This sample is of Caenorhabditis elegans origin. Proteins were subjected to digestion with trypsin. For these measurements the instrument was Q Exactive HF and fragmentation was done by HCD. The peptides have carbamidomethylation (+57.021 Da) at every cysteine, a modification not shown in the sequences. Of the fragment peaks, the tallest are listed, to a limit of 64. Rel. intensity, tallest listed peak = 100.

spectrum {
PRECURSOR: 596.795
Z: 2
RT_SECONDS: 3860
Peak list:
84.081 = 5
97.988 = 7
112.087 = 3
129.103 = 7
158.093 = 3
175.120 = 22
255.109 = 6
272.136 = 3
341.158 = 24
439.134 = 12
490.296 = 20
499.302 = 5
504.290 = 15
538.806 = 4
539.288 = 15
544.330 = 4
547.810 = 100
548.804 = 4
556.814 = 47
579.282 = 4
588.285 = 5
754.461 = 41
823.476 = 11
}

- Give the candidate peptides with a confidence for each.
  DRS(ph)PIQAVAR (firm, 99%)

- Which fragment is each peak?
  112.087 → imm(R-17)
158.093 → y1-17
175.120 → y1
255.109 → b2-17
272.136 → b2
341.158 → b3-98
439.134 → b3
490.296 → y9-98(2+)
539.288 → y9(2+)
544.330 → y5
547.810 → prec-98(2+)
588.285 → prec-17(2+)
754.461 → y7
823.476 → y8-98

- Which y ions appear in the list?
  y1, y5, y7 and y9.

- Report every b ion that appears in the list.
  b2 and b3.

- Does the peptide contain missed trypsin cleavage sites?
  1, C-terminal to R2.